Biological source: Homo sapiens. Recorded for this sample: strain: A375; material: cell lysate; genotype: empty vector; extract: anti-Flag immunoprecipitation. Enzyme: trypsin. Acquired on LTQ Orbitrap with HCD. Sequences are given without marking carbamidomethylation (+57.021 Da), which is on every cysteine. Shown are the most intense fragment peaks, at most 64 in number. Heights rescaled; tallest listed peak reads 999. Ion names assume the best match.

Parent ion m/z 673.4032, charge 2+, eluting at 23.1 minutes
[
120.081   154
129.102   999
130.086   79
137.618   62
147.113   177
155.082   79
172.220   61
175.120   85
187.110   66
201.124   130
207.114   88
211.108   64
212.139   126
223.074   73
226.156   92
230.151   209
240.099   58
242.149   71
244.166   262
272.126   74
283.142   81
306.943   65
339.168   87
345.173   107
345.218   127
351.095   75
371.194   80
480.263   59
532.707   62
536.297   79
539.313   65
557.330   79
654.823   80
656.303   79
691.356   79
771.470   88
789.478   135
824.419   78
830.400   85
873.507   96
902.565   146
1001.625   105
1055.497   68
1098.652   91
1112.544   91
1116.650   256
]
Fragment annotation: none made
Rank 1: unidentified
Precursor neutral mass: 1344.792 Da